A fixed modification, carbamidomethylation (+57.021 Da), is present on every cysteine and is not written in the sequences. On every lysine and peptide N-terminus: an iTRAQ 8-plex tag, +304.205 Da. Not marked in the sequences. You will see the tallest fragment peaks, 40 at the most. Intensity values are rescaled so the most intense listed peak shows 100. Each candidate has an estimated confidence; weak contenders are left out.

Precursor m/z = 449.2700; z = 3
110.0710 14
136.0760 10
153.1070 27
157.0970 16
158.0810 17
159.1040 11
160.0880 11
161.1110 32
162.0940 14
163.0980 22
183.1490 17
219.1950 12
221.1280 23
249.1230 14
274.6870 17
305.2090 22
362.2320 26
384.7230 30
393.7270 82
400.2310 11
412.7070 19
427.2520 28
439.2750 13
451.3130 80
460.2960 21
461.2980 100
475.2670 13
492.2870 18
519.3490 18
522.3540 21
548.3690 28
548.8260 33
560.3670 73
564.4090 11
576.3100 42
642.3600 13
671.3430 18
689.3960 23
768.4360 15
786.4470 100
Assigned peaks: 475.2670 is y4 | 576.3100 is y5 | 689.3960 is y6 | 786.4470 is y7 | 393.7270 is y7^2+ | 362.2320 is b1 | 461.2980 is b2 | 560.3670 is b3 | 768.4360 is y7-H2O | 384.7230 is y7-H2O^2+
Leading candidate: GVVPLTNVSR (confidence 90%)
Molecular formula: C52[13C]7H104N17[15N]O17 | Monoisotopic mass: 1344.8032 Da | Precursor mass error: -11.2 ppm | Backbone bonds with an ion: 6 of 9 | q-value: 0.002 | Protein match: Pseudouridine synthase I TruA alpha/beta domain-containing protein (PTTT1_LOCUS8031, A0A8J9X3Q6) | Neutral mass: 1344.788 Da | Residues whose order the peaks leave open: N7-R10

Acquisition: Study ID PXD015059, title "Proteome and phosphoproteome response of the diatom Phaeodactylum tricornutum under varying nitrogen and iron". Organism(s): Phaeodactylum tricornutum. Protease: trypsin. Source instrument: LTQ Orbitrap Velos.